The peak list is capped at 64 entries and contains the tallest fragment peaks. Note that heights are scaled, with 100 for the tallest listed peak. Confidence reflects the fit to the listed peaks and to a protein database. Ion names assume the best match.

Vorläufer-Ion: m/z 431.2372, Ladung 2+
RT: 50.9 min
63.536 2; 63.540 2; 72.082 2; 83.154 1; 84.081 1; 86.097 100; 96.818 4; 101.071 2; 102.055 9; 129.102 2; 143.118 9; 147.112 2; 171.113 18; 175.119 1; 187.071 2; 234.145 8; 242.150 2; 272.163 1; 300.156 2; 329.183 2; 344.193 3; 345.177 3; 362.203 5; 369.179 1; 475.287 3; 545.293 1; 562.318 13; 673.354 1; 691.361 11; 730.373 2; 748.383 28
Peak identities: imm(K-NH3) at 84.081, imm(L/I) at 86.097, imm(Q) at 101.071, imm(E) at 102.055, y_1-H2O at 129.102, a_2 at 143.118, y_1 at 147.112, b_2 at 171.113, int GE at 187.071, y_2 at 234.145, int LQ at 242.150, a_3 at 272.163, b_3 at 300.156, int SLQ at 329.183, y_3-H2O at 344.193, y_3-NH3 at 345.177, y_3 at 362.203, b_4-H2O at 369.179, y_4 at 475.287, y_5-NH3 at 545.293, y_5 at 562.318, y_6-H2O at 673.354, y_6 at 691.361, y_7-H2O at 730.373, y_7 at 748.383
Hits:
#1 LGESLQSK (99%)
Modified residues: none
Molecular formula: C36H64N10O14
Theoretical neutral mass: 860.4603 Da
Precursor mass error: -0.6 ppm
Intensity explained: 95%
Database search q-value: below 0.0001
Precursor neutral mass: 860.460 Da
Residues the ladder does not order: none

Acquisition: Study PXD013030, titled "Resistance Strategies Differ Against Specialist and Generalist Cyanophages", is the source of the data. Sample conditions: organism: Synechococcus; treatment: cyanophage infection. enzyme=trypsin. Note that the data were acquired on Q Exactive with HCD fragmentation.